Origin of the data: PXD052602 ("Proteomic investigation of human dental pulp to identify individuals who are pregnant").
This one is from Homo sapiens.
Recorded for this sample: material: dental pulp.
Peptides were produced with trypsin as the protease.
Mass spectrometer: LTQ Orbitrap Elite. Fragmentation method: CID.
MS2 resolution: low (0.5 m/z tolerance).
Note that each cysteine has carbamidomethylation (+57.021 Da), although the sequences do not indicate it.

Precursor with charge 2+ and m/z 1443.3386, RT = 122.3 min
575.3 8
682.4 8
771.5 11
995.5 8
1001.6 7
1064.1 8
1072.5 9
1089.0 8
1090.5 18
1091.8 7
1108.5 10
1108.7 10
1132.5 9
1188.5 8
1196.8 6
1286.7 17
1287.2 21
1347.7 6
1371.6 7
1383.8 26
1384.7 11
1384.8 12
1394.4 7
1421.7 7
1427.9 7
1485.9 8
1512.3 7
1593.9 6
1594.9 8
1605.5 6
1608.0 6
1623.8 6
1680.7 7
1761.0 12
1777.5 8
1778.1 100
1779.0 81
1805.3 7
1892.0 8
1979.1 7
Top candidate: SLLPVLSPTSLPSPLPATLETPVPAFLK
Chance of being right: 0.90
Mods: none
Elemental formula: C137H225N29O38
Theoretical neutral mass: 2884.6565 Da
Matched intensity: 72%
Species: Homo sapiens
Termini: one end was not made by the enzyme
Fragment assignments:
575.3 → y5
682.4 → a7
771.5 → y7
995.5 → b10
1001.6 → y9
1089.0 → y21^2
1090.5 → b11-H2O
1108.5 → b11
1132.5 → y22^2
1286.7 → y12
1287.2 → y25^2
1371.6 → b14-H2O
1383.8 → y13
1384.7 → y13 13C
1485.9 → b15-NH3
1593.9 → y15
1680.7 → y16
1761.0 → y17-NH3
1778.1 → y17
1779.0 → y17 13C